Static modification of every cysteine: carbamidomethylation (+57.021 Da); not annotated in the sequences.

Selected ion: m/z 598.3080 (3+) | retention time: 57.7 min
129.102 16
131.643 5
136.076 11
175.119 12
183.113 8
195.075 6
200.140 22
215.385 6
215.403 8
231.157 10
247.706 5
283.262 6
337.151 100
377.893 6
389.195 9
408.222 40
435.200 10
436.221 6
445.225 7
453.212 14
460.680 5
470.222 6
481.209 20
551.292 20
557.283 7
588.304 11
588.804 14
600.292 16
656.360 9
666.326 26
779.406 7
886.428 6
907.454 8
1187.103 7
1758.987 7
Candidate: AKEDIVTEQIDFSAAR
Match probability: 0.99
Modified residues: none; Chemical formula: C77H125N21O28; Calculated monoisotopic mass: 1791.9003 Da; Intensity explained: 26%; Source protein: PALM2-AKAP2 fusion protein (PALM2AKAP2, Q9Y2D5); Position in protein: 543-558; Protein's organism: Homo sapiens; Order taken from the database: A1-K2, E3-I5, T7-E8, F12-A15
Labelled peaks: y1 at 175.119, b2-NH3 at 183.113, b2 at 200.140, y8-H2O²⁺ at 445.225, y5 at 551.292, b5 at 557.283, b6 at 656.360, y6 at 666.326, y7 at 779.406, y8 at 907.454

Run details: The biological source of the sample is Homo sapiens. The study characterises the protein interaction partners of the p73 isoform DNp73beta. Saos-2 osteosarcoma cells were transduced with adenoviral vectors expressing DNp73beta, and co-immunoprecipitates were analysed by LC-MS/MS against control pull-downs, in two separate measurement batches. enzyme=trypsin. Which instrument and fragmentation? Q Exactive HF and HCD.